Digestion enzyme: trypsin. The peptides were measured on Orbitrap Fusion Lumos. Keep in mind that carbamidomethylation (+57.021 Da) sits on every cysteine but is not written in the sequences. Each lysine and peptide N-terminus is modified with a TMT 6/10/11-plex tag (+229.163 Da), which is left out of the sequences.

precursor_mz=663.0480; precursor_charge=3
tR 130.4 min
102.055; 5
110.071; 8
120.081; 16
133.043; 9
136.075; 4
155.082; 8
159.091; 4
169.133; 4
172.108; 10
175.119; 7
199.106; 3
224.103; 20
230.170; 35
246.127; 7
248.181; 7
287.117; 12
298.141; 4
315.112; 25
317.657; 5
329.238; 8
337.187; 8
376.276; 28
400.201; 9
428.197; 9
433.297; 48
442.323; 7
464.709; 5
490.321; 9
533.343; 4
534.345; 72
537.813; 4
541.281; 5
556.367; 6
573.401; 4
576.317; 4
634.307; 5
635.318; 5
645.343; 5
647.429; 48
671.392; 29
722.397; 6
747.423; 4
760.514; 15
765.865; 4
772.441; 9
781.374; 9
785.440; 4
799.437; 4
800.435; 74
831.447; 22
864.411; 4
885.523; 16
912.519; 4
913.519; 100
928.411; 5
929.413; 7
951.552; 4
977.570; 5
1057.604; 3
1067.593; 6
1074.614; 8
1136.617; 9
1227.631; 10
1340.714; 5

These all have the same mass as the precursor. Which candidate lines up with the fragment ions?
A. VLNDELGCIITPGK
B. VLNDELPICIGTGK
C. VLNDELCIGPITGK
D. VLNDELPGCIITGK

Best fit: D
Matched ions (b and y): 10 for A, 12 for B, 13 for C and 17 for D.

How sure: near certain
Peak annotations: 102.055 E immonium; 133.043 C(cam) immonium; 155.082 internal PG; 230.170 tag ion; 315.112 internal PGC; 329.238 b(1); 376.276 y(1); 428.197 internal LPGC; 433.297 y(2); 442.323 b(2); 534.345 y(3); 537.813 y(8)²⁺; 541.281 internal PGCII; 556.367 b(3); 647.429 y(4); 671.392 b(4); 760.514 y(5); 772.441 a(5); 800.435 b(5); 885.523 a(6); 913.519 b(6); 977.570 y(7); 1067.593 b(8); 1074.614 y(8); 1227.631 b(9); 1340.714 b(10)